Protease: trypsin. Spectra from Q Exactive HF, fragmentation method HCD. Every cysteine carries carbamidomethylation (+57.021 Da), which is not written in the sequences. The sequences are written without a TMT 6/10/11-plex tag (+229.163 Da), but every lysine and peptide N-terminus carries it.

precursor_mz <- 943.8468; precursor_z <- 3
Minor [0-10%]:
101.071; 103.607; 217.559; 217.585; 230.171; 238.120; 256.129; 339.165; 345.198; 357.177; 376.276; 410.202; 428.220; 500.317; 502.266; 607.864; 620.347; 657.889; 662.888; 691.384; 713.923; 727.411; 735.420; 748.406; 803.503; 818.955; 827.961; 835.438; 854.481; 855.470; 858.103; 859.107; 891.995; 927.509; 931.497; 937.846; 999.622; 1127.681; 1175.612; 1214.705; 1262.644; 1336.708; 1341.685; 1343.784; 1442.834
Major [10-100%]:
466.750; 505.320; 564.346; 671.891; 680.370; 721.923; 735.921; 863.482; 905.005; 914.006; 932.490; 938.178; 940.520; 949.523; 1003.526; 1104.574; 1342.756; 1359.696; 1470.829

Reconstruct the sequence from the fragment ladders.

The precursor has m/z 943.8468 and charge 3+, which gives a neutral mass of 2828.519 Da.

From a start of water plus a proton (19.018), the y ions read from the C-terminal end:
y1 376.276: +357.258 = K(+229.16)
y2 505.320: +129.044 = E
y3 620.347: +115.027 = D
y4 691.384: +71.037 = A
y5 748.406: +57.022 = G
y6 835.438: +87.032 = S
y7 932.490: +97.052 = P
y8 1003.526: +71.036 = A
y9 1104.574: +101.048 = T
y10 1175.612: +71.038 = A
y11 1262.644: +87.032 = S
y12 1359.696: +97.052 = P
Delta mass, final y ion to intact peptide (MH+): 1469.83 = a gap of unknown composition

b series, read from the N-terminus, starting from a proton (1.007):
b1 345.198: +344.191 = D with the terminal +229.16
b3 803.503: +458.305 = perhaps K(+229.16) + T (order unknown)
b5 999.622: +196.119 = perhaps P + V (order unknown)
b6 1127.681: +128.059 = Q
b7 1214.705: +87.024 = S
b9 1470.829: +256.124 = tentatively Q + Q

The steps fix D[gap 458.305][gap 196.119]QS[gap 256.124]PSATAPSGADEK, where a mass stands for residues that they leave open.

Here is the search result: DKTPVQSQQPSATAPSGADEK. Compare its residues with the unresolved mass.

The gap of 458.305 is K[TMT6plex]T, calculated 458.306.
The gap of 196.119 is PV, calculated 196.121.
The gap of 256.124 is QQ, calculated 256.117.
Calculated mass 2828.512 Da; observed 2828.519 Da.

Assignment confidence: very high, 99%
Peaks accounted for: 376.276 [y_1], 505.320 [y_2], 620.347 [y_3], 691.384 [y_4], 748.406 [y_5], 835.438 [y_6], 932.490 [y_7], 466.750 [y_7++], 1003.526 [y_8], 502.266 [y_8++], 1104.574 [y_9], 1175.612 [y_10], 1262.644 [y_11], 1359.696 [y_12], 345.198 [b_1], 803.503 [b_3], 999.622 [b_5], 500.317 [b_5++], 1127.681 [b_6], 564.346 [b_6++], 1214.705 [b_7], 607.864 [b_7++], 671.891 [b_8++], 1470.829 [b_9], 735.921 [b_9++], 827.961 [b_11++], 863.482 [b_12++], 914.006 [b_13++], 949.523 [b_14++], 1341.685 [y_12-H2O], 662.888 [b_8-H2O++], 727.411 [b_9-NH3++], 818.955 [b_11-H2O++], 854.481 [b_12-H2O++], 905.005 [b_13-H2O++], 940.520 [b_14-H2O++], 1442.834 [a_9], 937.846 [precursor-H2O+++], 938.178 [precursor-NH3+++], 238.120 [int(PSA-H2O)], 256.129 [int(PSA)], 357.177 [int(PSAT)], 101.071 [Q immonium], 230.171 [whole tag]